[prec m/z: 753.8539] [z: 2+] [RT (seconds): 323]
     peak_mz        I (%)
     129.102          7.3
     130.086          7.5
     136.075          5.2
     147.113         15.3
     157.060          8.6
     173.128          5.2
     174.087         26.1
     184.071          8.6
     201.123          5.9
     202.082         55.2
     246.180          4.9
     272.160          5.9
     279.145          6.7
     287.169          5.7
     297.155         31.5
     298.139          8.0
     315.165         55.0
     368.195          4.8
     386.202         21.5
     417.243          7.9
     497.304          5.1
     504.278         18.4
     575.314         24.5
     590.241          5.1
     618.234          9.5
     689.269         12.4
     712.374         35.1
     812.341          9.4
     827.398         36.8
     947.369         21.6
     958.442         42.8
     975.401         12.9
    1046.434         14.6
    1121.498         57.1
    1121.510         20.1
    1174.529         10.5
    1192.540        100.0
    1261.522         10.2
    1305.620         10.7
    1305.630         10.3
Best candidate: NSIAYMDHASGNVK
Chance of being right: 0.99
PTMs: none
Elemental formula: C63H99N19O22S
Calculated monoisotopic mass: 1505.6933 Da
Error: -0.0 ppm
Peaks accounted for: 1192.540 [y11], 202.082 [b2], 315.165 [b3], 958.442 [y9], 827.398 [y8], 712.374 [y7], 297.155 [b3-H2O], 174.087 [a2], 575.314 [y6], 386.202 [b4], 1121.510 [y10], 504.278 [y5], 147.113 [y1], 1174.529 [y11-H2O], 1305.630 [y12], 1261.522 [b12], 184.071 [b2-H2O], 298.139 [b3-NH3], 417.243 [y4], 130.086 [y1-NH3], 129.102 [y1-H2O], 201.123 [int(SI)], 272.160 [int(SIA)], 287.169 [a3], 136.075 [immonium Y], 173.128 [int(SI-CO)], 246.180 [y2], 368.195 [b4-H2O]

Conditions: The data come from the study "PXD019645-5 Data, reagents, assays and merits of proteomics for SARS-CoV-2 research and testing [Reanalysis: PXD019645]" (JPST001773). For digestion, trypsin was used. Measured on Orbitrap Fusion Lumos.